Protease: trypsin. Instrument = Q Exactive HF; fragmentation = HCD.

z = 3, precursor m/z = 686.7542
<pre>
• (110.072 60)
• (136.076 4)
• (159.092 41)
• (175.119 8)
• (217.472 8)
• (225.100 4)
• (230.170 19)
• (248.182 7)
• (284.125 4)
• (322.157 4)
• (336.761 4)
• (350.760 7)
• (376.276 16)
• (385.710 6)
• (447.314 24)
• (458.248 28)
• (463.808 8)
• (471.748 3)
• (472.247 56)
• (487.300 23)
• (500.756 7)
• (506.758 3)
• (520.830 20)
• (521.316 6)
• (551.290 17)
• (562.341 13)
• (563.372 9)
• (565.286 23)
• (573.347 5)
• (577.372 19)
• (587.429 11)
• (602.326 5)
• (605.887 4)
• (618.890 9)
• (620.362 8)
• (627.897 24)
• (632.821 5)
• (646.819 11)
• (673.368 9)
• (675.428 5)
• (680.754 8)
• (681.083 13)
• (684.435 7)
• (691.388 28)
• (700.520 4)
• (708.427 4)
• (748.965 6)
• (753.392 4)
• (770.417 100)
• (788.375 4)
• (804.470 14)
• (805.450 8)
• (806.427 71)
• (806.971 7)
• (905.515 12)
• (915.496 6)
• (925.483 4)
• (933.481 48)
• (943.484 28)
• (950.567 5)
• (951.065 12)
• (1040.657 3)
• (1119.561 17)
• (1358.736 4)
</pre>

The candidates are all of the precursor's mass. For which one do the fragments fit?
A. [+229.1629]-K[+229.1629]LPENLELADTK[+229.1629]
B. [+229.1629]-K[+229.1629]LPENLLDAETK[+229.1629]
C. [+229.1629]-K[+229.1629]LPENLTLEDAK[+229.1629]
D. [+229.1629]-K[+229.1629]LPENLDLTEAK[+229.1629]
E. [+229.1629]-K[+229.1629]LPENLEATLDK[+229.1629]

C, [+229.1629]-K[+229.1629]LPENLTLEDAK[+229.1629]. b and y ions matched in the spectrum: 10 for A, 10 for B, 17 for C, 11 for D and 10 for E.

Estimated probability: 0.99
Peak labels:
- 691.388: y4
- 447.314: y2
- 627.897: b7++
- 520.830: b5++
- 577.372: b6++
- 230.170: intact tag
- 376.276: y1
- 804.470: y5
- 562.341: y3
- 681.083: precursor-NH3+++
- 905.515: y6
- 587.429: b1
- 673.368: y4-H2O
- 618.890: b7-H2O++
- 463.808: b4++
- 680.754: precursor-H2O+++
- 350.760: b2++
- 684.435: b8++
- 748.965: b9++
- 675.428: b8-H2O++
- 700.520: b2
- 1358.736: y10
- 1040.657: b5